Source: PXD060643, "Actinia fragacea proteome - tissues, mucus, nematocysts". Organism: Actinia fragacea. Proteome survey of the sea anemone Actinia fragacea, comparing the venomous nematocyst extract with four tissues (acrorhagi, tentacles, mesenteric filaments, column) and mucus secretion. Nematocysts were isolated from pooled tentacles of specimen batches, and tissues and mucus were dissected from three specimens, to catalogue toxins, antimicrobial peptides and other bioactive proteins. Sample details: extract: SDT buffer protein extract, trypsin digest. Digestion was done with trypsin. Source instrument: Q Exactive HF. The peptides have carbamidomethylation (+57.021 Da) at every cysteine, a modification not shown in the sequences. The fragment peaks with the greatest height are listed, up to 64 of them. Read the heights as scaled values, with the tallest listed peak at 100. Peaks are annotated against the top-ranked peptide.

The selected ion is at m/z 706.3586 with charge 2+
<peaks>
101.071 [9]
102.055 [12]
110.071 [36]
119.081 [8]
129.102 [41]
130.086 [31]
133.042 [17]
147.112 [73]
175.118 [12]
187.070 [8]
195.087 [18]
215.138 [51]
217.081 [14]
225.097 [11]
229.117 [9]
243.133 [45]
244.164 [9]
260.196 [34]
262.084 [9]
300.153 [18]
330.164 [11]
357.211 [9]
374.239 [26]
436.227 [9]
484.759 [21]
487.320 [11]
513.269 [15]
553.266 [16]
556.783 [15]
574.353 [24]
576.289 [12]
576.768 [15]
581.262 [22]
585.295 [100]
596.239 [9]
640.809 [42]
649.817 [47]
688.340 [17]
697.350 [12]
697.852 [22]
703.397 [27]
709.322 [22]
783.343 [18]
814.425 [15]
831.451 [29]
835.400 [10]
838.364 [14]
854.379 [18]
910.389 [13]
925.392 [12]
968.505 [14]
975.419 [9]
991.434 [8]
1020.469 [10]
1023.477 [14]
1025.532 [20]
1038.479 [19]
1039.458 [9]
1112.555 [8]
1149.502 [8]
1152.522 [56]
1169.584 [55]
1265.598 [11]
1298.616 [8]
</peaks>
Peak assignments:
147.112,y1
260.196,y2
374.239,y3
487.320,y4
574.353,y5
703.397,y6
831.451,y7
968.505,y8
484.759,y8(2+)
1025.532,y9
513.269,y9(2+)
1112.555,y10
556.783,y10(2+)
1169.584,y11
585.295,y11(2+)
1298.616,y12
649.817,y12(2+)
243.133,b2
300.153,b3
581.262,b6
709.322,b7
838.364,b8
925.392,b9
1038.479,b10
1152.522,b11
576.768,b11(2+)
1265.598,b12
129.102,y1-18
130.086,y1-17
357.211,y3-17
814.425,y7-17
576.289,y11-18(2+)
640.809,y12-18(2+)
1020.469,b10-18
215.138,a2
553.266,a6
697.350,parent-18(2+)
697.852,parent-17(2+)
187.070,EG internal
195.087,GH internal
217.081,ES internal
330.164,ESL internal
101.071,imm Q
102.055,imm E
110.071,imm H
Assignment: IEGSGHQESLNIK
Confidence in the match: 90%
Next best: none found
PTMs: none
Precursor error: -5.4 ppm
Matched intensity: 84%
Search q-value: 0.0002
Neutral mass: 1410.703 Da